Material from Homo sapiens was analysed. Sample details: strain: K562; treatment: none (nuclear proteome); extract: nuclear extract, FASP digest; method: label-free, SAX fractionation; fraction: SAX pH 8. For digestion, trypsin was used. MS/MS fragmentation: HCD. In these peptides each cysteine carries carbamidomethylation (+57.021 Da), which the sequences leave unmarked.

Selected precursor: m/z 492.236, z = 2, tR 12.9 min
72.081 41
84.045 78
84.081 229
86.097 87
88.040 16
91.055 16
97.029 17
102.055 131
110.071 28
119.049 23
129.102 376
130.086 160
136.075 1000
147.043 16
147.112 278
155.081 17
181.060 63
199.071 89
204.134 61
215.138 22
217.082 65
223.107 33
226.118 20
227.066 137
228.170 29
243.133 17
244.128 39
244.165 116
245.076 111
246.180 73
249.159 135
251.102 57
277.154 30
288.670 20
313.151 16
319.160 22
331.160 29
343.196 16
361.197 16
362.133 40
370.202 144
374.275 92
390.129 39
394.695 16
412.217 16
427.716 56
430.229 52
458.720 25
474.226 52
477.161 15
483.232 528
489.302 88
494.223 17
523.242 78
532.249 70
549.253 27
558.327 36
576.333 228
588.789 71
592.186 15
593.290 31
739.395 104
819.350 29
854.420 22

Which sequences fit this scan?
EDYSDKVK
Confidence: 0.99
Other contenders: none in contention

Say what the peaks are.
72.081: imm(V), 84.045: imm(E-H2O), 84.081: imm(K-NH3), 88.040: imm(D), 102.055: a1, 129.102: y1-H2O, 130.086: y1-NH3, 136.075: imm(Y), 147.112: y1, 217.082: a2, 223.107: int YS-CO, 227.066: b2-H2O, 228.170: y2-H2O, 244.128: int DK, 245.076: b2, 246.180: y2, 251.102: int YS, 288.670: y5++, 313.151: int SDK-H2O, 331.160: int SDK, 343.196: int DKV, 361.197: y6-H2O++, 370.202: y6++, 374.275: y3, 390.129: b3-H2O, 427.716: y7++, 430.229: int SDKV, 477.161: b4-H2O, 483.232: prec-H2O++, 489.302: y4, 494.223: int YSDK, 558.327: y5-H2O, 576.333: y5, 592.186: b5-H2O, 739.395: y6, 819.350: b7-H2O, 854.420: y7

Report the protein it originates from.
Cyclin-dependent kinase 11A (CDK11A, Q9UQ88), residues 208 to 215 (not unique: other genes encoding it, 1).

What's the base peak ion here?
m/z 136.075 = imm(Y); the immonium ion of tyrosine.

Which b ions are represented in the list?
b2.